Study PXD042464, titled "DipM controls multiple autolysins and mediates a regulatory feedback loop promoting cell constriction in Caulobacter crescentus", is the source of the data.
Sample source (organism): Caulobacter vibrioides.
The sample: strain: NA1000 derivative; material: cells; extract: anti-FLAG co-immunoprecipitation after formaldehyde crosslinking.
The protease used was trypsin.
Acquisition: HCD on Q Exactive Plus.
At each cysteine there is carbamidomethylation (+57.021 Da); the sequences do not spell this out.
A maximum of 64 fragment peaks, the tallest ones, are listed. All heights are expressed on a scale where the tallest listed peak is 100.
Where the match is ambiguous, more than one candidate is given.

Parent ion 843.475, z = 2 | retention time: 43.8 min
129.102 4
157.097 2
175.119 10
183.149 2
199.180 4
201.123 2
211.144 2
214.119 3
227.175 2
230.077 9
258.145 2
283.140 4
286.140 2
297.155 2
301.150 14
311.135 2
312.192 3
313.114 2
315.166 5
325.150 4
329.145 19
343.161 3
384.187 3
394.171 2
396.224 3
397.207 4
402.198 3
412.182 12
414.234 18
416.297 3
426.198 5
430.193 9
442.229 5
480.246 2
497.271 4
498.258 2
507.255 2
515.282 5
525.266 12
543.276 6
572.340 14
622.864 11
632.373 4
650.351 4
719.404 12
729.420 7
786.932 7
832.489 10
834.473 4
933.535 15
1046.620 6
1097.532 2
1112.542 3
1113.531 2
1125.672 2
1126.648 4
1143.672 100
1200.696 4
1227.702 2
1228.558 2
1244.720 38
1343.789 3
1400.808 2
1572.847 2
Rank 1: LN(+0.98)GGVTPLTLSSELKR (0.99)
Mods: deamidation on N2 | Molecular formula: C73H128N20O25 | Intensity explained: 78% | Cleavages seen: 13 of 15 | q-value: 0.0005 | Protein match: Soluble lytic murein transglycosylase SdpA (sdpA, A0A0H3C7P1) | Protein positions: 665-680 | Measured neutral mass: 1684.935 Da | Stretches of unproven order: S12-E13, L14-K15
Fragment annotation: y10+ = 1143.67, y11+ = 1244.72, int(N(+0.98)GGV) = 329.15, a5+ = 414.23, y8+ = 933.54, y10++ = 572.34, y6+ = 719.40, b6-H2O+ = 525.27, y11++ = 622.86, y7+ = 832.49, y1+ = 175.12, int(N(+0.98)GG) = 230.08, y15++ = 786.93, y14++ = 729.42, b6+ = 543.28, y9+ = 1046.62, b5+ = 442.23, a4+ = 315.17, a6+ = 515.28, precursor-H2O++ = 834.47, y10-NH3+ = 1126.65, b4-H2O+ = 325.15, int(GV-CO) = 129.10, y5+ = 632.37, y3+ = 416.30, b4+ = 343.16, int(TPL) = 312.19, y12+ = 1343.79, int(GGV) = 214.12, int(GV) = 157.10, y10-H2O+ = 1125.67, a3+ = 258.15, b3+ = 286.14, int(PL-CO) = 183.15, y13+ = 1400.81, y15+ = 1572.85, y11-NH3+ = 1227.70, int(PL) = 211.14, a2+ = 201.12